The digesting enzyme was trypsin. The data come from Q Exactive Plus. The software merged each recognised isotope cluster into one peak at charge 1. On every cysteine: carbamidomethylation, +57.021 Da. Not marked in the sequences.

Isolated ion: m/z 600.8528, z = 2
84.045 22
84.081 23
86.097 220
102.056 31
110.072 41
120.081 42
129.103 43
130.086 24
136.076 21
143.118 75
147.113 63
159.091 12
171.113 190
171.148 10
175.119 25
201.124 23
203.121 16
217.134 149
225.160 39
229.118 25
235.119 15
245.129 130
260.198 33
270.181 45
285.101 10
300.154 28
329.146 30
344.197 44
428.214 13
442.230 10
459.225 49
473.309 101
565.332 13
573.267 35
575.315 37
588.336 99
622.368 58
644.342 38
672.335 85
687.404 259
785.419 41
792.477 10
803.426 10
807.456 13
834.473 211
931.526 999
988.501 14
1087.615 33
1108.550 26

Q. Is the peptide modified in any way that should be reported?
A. Modifications to report: none.

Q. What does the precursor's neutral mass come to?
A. That works out to 1199.691 Da: (m/z − 1.00728) × 2.

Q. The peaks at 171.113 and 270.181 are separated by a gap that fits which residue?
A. That is a gap of 99.068, so it matches valine (V) (residue mass 99.068).

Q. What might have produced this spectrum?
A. IGVPFVDGGVIK
Estimated confidence: secure

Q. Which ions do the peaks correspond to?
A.
* 84.081 = Imm-K-NH3
* 86.097 = Imm-L/I
* 120.081 = Imm-F
* 129.103 = y1-H2O
* 130.086 = y1-NH3
* 143.118 = a2
* 147.113 = y1
* 171.113 = b2
* 217.134 = int PF-CO
* 245.129 = int PF
* 260.198 = y2
* 270.181 = b3
* 329.146 = int VDGG
* 344.197 = int VPF
* 459.225 = int PFVD
* 473.309 = y5
* 573.267 = int PFVDGG
* 588.336 = y6
* 687.404 = y7
* 785.419 = b8
* 834.473 = y8
* 931.526 = y9
* 1087.615 = y11

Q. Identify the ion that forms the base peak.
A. m/z 931.526, ion y9, the last 9 residues (PFVDGGVIK), charge 1+.

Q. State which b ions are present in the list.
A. b2, b3 and b8.

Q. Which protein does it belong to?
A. Large ribosomal subunit protein bL21 (rplU, A0A094YFL1), residues 49 to 60.

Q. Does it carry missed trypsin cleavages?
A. No, none.